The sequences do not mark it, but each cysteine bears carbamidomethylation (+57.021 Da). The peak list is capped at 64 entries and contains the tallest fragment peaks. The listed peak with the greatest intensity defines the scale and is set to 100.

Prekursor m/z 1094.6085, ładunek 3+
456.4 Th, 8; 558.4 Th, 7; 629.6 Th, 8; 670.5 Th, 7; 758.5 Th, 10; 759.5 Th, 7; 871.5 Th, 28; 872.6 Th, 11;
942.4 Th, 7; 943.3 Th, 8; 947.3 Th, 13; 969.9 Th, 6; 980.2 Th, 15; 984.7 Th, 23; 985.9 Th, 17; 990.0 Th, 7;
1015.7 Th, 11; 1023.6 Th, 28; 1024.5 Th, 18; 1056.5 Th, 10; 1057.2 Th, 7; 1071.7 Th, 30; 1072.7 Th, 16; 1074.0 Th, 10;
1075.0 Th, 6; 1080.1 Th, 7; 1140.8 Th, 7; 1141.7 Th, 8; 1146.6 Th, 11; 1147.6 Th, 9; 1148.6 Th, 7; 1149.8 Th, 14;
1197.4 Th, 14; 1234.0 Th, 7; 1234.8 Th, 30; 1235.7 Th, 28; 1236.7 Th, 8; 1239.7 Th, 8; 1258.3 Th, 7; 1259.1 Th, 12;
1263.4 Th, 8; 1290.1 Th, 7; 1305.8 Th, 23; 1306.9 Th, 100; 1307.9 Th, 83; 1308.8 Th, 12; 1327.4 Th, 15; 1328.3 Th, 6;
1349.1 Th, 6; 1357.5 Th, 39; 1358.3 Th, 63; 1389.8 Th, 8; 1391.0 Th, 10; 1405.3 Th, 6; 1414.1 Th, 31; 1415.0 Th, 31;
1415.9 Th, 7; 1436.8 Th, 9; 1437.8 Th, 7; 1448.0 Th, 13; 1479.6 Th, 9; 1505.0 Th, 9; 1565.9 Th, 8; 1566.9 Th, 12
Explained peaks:
* 558.4 = y5
* 629.6 = y6 +A
* 758.5 = y7 +E
* 871.5 = y8 +I
* 984.7 = y9 +L
* 1071.7 = y10 +S
* 1234.8 = y11 +Y
* 1305.8 = y12 +A
* 1436.8 = y13 +M
* 1565.9 = y14 +E
* 947.3 = y17^2+ +TLI
* 1258.3 = y22^2+
* 1306.9 = y23^2+ +P
* 1357.5 = y24^2+ +T
* 1414.1 = y25^2+ +I
* 1023.6 = y27^3+ +LQ
* 1056.5 = y28^3+ +V
* 456.4 = b4
* 670.5 = b6 +IT
* 1146.6 = b10
* 1389.8 = b12 +KD
* 1149.8 = b20^2+
* 1327.4 = b23^2+ +LIE
* 1448.0 = b26^2+ +AGL
* 1015.7 = b18-18^2+
* 872.6 = y8 isotope
* 985.9 = y9 isotope
* 1072.7 = y10 isotope
* 1147.6 = b10 isotope
* 1235.7 = y11 isotope
* 1437.8 = y13 isotope
Putative IDs:
  DVLQITPHEIKDTLIEMAYSLIEAGLIKK (secure)
Calculated mass: 3280.7993 Da
Mass error: +1.3 ppm
Share of listed intensity explained: 57%
Bonds covered: 19 of 28
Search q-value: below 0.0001
Residues whose order the peaks leave open: L3-Q4, H8-I10, K11-D12, T13-I15, G25-L26, I27-K29

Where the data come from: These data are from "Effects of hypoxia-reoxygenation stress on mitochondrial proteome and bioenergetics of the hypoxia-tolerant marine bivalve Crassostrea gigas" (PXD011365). The specimen is from Magallana gigas. Conditions of this sample: material: gill mitochondria; extract: phosphoprotein-enriched mitochondrial proteins. The digest was prepared with trypsin. Fragment tolerance: 0.5 m/z.